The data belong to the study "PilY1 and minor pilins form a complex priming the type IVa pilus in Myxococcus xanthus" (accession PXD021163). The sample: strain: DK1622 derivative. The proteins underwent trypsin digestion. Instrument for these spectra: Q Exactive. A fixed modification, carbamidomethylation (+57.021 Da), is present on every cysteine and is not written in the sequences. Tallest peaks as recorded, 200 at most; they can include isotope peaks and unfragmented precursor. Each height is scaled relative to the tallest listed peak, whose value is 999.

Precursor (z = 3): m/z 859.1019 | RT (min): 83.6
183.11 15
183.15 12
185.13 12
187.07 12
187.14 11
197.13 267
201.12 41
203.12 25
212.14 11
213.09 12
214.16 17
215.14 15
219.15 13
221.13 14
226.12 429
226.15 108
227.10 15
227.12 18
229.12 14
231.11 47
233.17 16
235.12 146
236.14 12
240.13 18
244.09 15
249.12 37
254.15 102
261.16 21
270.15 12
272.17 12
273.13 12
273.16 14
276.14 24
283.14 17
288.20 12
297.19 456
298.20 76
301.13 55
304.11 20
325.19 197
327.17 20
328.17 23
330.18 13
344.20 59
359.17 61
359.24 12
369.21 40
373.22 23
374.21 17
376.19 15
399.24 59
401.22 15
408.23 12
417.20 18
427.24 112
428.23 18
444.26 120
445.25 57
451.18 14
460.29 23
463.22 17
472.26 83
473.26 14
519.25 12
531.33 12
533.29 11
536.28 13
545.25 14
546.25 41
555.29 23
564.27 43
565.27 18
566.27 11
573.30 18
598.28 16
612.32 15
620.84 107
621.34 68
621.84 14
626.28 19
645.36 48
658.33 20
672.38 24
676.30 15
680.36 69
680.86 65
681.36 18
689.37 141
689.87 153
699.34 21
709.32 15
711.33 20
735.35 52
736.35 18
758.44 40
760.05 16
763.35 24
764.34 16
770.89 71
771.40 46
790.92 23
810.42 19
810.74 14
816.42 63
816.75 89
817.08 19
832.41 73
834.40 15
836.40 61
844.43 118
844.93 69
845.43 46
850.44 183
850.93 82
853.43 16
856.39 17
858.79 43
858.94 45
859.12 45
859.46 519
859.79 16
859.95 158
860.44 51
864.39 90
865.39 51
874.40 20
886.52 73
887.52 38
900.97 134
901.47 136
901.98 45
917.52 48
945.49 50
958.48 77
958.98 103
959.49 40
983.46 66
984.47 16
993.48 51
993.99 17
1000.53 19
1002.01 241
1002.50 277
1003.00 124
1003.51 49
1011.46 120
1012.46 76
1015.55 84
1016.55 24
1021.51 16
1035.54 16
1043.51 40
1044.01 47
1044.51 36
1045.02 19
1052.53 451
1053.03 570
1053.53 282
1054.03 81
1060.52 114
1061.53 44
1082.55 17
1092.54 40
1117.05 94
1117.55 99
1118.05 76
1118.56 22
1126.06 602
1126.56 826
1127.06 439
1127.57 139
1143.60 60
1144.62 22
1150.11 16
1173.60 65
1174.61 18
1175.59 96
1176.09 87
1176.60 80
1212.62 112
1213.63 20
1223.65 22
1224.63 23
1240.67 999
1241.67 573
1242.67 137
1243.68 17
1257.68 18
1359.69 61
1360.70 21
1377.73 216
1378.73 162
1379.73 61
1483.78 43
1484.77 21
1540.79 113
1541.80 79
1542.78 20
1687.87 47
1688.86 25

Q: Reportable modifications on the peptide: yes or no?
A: None.

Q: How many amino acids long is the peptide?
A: Length: 23 residues.

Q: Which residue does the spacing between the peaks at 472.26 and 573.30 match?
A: The residue mass of threonine (T) is 101.05, which matches the gap of 101.04.

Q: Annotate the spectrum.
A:
* 359.24 = y(3) +LAR
* 460.29 = y(4) +T
* 531.33 = y(5) +A
* 645.36 = y(6) +N
* 758.44 = y(7) +L
* 886.52 = y(8) +Q
* 1015.55 = y(9) +E
* 1143.60 = y(10) +Q
* 1240.67 = y(11) +P
* 620.84 = y(11)++
* 1377.73 = y(12) +H
* 689.37 = y(12)++
* 1540.79 = y(13) +Y
* 770.89 = y(13)++
* 1687.87 = y(14) +F
* 844.43 = y(14)++
* 900.97 = y(15)++ +L
* 958.48 = y(16)++ +D
* 1002.01 = y(17)++ +S
* 1052.53 = y(18)++ +T
* 1126.06 = y(19)++ +F
* 1175.59 = y(20)++ +V
* 816.42 = y(21)+++ +P
* 226.12 = b(3) +AGP
* 325.19 = b(4) +V
* 472.26 = b(5) +F
* 573.30 = b(6) +T
* 1223.65 = y(11)-NH3
* 612.32 = y(11)-NH3++
* 1359.69 = y(12)-H2O
* 680.36 = y(12)-H2O++
* 993.48 = y(17)-NH3++
* 1043.51 = y(18)-H2O++
* 1117.05 = y(19)-H2O++
* 555.29 = b(6)-H2O
* 836.40 = b(15)-H2O++
* 297.19 = a(4)
* 444.26 = a(5)
* 853.43 = precursor-NH3+++
* 185.13 = int. LA
* 187.14 = int. TL-CO
* 197.13 = int. PV
* 201.12 = int. DL-CO
* 215.14 = int. TL
* 221.13 = int. FT-CO
* 229.12 = int. DL
* 231.11 = int. FT-H2O
* 233.17 = int. LF-CO
* 235.12 = int. HP
* 249.12 = int. FT
* 254.15 = int. GPV
* 261.16 = int. LF
* 273.13 = int. YH-CO
* 301.13 = int. YH
* 304.11 = int. TSD
* 344.20 = int. PVF
* 376.19 = int. DLF
* 401.22 = int. GPVF
* 417.20 = int. TSDL
* 451.18 = int. FTSD
* 463.22 = int. SDLF
* 545.25 = int. FYHP
* 227.12 = b(3) iso1
* 298.20 = a(4) iso1
* 621.34 = y(11)++ iso1
* 621.84 = y(11)++ iso2
* 680.86 = y(12)-H2O++ iso1
* 681.36 = y(12)-H2O++ iso2
* 689.87 = y(12)++ iso1
* 771.40 = y(13)++ iso1
* 816.75 = y(21)+++ iso1
* 817.08 = y(21)+++ iso2
* 844.93 = y(14)++ iso1
* 845.43 = y(14)++ iso2
* 887.52 = y(8) iso1
* 901.47 = y(15)++ iso1
* 901.98 = y(15)++ iso2
* 958.98 = y(16)++ iso1
* 1002.50 = y(17)++ iso1
* 1003.00 = y(17)++ iso2
* 1003.51 = y(17)++ iso3
* 1016.55 = y(9) iso1
* 1044.01 = y(18)-H2O++ iso1
* 1044.51 = y(18)-H2O++ iso2
* 1045.02 = y(18)-H2O++ iso3
* 1053.03 = y(18)++ iso1
* 1053.53 = y(18)++ iso2
* 1054.03 = y(18)++ iso3
* 1117.55 = y(19)-H2O++ iso1
* 1118.05 = y(19)-H2O++ iso2
* 1118.56 = y(19)-H2O++ iso3
* 1126.56 = y(19)++ iso1
* 1127.06 = y(19)++ iso2
* 1127.57 = y(19)++ iso3
* 1144.62 = y(10) iso1
* 1176.09 = y(20)++ iso1
* 1176.60 = y(20)++ iso2
* 1241.67 = y(11) iso1
* 1242.67 = y(11) iso2
* 1243.68 = y(11) iso3
* 1360.70 = y(12)-H2O iso1
* 1378.73 = y(12) iso1
* 1379.73 = y(12) iso2
* 1541.80 = y(13) iso1

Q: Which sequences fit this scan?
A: {"AGPVFTSDLFYHPQEQLNATLAR": 0.99}